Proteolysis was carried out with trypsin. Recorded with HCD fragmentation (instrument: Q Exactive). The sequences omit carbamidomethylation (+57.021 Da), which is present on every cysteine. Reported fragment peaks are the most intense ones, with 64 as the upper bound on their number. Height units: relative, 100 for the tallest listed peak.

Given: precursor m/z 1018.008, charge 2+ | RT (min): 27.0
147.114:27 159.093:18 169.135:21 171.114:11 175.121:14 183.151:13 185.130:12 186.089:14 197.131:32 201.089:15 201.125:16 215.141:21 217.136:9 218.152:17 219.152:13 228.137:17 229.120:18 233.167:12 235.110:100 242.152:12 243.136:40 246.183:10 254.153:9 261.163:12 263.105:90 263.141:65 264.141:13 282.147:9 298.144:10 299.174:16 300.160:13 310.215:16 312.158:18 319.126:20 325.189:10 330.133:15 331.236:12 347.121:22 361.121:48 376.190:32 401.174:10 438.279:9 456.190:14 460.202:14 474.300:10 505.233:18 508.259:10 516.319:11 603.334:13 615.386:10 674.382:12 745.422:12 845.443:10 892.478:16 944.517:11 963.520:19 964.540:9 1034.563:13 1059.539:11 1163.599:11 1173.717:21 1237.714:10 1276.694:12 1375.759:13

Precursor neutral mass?
2034.001 Da; that is (m/z − 1.00728) times 2.

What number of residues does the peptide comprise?
Number of residues: 18.

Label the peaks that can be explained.
b3 = 361.121 | y1 = 147.114 | y9 = 963.520 | imm W = 159.093 | y8 = 892.478 | b2 = 201.089 | internal AEE = 330.133 | internal CWI = 460.202 | y13 = 1375.759 | y5 = 603.334 | y10 = 1034.563 | y6 = 674.382 | y12 = 1276.694 | y7 = 745.422 | y11 = 1163.599 | y2 = 246.183 | y4 = 474.300

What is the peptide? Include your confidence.
AECWIVLEAAFAAEEVVK - 90%

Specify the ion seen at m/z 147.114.
Identity of m/z 147.114: y1 - the last residue (K), charge 1+.